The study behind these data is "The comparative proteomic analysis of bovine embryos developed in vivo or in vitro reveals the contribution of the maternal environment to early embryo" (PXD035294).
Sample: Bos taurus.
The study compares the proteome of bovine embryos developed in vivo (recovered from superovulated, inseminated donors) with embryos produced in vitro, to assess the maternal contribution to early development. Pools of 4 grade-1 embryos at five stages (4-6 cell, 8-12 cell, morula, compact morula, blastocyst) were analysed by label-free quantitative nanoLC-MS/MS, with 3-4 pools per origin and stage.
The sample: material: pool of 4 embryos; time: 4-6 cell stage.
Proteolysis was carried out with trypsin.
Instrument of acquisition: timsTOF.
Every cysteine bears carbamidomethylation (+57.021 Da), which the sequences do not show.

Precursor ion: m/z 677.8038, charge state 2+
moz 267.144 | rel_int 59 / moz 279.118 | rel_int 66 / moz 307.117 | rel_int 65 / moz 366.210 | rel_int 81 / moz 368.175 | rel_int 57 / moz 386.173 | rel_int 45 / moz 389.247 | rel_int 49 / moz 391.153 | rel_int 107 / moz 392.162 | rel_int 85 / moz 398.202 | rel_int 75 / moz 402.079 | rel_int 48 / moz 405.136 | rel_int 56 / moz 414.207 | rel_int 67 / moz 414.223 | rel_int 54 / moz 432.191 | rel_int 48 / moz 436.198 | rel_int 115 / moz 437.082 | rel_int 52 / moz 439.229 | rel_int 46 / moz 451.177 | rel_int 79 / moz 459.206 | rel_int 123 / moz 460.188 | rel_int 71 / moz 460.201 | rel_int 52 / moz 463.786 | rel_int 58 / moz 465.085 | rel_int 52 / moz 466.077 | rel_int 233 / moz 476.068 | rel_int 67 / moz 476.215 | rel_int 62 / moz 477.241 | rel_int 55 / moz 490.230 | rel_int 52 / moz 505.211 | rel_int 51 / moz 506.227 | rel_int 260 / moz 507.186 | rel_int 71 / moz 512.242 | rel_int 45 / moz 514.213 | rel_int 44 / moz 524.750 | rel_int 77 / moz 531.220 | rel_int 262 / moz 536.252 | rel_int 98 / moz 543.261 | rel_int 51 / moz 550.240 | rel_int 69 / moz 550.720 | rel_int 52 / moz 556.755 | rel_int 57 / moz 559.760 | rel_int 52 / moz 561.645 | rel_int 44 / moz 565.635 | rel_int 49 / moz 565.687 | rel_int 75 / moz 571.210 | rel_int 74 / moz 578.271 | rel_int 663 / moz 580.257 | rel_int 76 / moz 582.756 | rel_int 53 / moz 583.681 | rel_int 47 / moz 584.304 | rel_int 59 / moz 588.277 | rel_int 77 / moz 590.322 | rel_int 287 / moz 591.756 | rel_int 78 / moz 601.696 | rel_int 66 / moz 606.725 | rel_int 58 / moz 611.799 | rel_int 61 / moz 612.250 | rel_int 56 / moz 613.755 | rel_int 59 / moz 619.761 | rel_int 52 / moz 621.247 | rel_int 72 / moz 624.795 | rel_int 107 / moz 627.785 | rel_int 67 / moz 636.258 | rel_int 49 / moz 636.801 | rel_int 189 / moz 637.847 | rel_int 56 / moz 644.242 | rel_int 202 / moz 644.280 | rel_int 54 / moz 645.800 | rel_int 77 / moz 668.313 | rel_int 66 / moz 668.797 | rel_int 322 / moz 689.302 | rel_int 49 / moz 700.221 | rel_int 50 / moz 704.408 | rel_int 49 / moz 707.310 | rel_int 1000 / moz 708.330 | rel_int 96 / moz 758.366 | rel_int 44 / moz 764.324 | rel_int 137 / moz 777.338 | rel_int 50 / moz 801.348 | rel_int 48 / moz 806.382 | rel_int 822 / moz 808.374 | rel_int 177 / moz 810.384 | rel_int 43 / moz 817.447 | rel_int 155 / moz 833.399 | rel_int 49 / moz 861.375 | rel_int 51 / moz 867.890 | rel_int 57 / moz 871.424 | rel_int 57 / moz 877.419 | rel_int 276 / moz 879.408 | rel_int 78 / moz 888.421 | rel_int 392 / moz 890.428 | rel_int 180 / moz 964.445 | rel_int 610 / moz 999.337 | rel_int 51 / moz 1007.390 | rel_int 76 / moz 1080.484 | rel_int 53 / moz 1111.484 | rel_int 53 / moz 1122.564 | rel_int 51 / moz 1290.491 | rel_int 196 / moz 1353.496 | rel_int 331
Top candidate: ATAM[Oxidation]SAVEAATCR
Probability: 0.99
Runners-up: none close
Formula: C52H91N17O21S2; Intensity explained: 38%; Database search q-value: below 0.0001; Measured neutral mass: 1353.593 Da; Order not shown by the fragments: A1-T2, T11-R13
Ions assigned: {"436.198": "y3", "578.271": "y5", "707.310": "y6", "806.382": "y7", "877.419": "y8", "964.445": "y9", "1111.484": "y10", "591.756": "y11++", "777.338": "b8", "689.302": "y6-H2O", "582.756": "y11-H2O++", "460.188": "b5-H2O", "531.220": "b6-H2O", "584.304": "b7-CH4SO", "668.797": "parent-H2O++"}